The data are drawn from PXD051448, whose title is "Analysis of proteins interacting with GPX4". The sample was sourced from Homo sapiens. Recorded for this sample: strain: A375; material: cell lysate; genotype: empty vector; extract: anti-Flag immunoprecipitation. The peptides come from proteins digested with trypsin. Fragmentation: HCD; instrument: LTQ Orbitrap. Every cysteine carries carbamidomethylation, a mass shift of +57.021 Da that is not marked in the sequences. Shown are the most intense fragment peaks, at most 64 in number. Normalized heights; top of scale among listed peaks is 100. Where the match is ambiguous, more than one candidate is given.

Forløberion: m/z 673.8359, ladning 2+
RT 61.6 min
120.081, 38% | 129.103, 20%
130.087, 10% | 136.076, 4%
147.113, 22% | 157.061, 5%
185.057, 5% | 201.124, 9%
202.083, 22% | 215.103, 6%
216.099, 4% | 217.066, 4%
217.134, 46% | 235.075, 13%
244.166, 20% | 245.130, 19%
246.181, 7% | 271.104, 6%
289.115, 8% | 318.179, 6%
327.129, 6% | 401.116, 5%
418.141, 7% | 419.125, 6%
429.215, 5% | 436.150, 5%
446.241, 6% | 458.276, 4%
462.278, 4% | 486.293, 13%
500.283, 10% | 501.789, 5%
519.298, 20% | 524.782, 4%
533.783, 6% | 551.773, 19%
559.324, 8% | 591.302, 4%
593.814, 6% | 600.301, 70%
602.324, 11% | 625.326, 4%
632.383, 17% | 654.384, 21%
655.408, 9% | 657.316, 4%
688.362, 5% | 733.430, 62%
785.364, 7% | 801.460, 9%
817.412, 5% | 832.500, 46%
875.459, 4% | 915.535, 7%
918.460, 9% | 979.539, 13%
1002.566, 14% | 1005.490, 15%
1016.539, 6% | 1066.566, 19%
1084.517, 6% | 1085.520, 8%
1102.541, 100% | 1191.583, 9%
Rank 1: FPPSTEELQGNK, probability 99%
Elemental formula: C59H91N15O21
Intensity explained: 47%
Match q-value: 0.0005
Order taken from the database: G10-N11
Ion assignments:
  120.081 imm F
  129.103 y(1)-H2O
  130.087 y(1)-NH3
  147.113 y(1)
  217.134 a(2)
  245.130 b(2)
  318.179 y(3)
  429.215 b(4)
  446.241 y(4)
  551.773 y(10)(2+)
  559.324 y(5)
  591.302 y(11)-H2O(2+)
  600.301 y(11)(2+)
  657.316 int. PSTEEL
  688.362 y(6)
  817.412 y(7)
  918.460 y(8)
  1005.490 y(9)
  1085.520 y(10)-NH3
  1102.541 y(10)